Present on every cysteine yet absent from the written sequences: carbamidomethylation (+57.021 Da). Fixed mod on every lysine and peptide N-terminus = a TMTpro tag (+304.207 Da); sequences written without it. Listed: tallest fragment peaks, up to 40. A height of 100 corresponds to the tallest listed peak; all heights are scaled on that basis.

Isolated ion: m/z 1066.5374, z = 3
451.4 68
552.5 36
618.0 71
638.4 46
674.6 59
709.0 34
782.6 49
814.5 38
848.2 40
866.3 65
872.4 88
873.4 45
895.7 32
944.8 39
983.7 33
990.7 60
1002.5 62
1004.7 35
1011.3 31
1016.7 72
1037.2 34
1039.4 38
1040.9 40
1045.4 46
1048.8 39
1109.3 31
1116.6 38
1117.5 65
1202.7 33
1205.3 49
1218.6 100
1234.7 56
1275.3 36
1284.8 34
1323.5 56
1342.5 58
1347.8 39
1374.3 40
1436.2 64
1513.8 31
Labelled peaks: y1 = 451.4 | y2 = 552.5 | b3 = 638.4 | b12++ = 782.6 | y4 = 814.5 | b13++ = 848.2 | b16++ = 990.7 | y6 = 1002.5 | y16++ = 1039.4 | b17++ = 1040.9 | y7 = 1117.5 | y8 = 1218.6 | b9 = 1234.7 | b22++ = 1323.5 | b10 = 1347.8 | b23++ = 1374.3
Best hit: YGLPDSLAILSEMGEVTDGMM(ox)DTK [more likely than not]; else YGLPDSLAILSEMGEVTDGM(ox)MDTK [less likely]
Same sequence; the site is what is uncertain.
Protein: PAT complex subunit CCDC47 (CCDC47, Q96A33) | Location: 293-316

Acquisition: The sample was prepared from Homo sapiens. Enzyme: trypsin. Spectra from Orbitrap Eclipse, fragmentation method CID. Fragment tolerance: 0.5 m/z.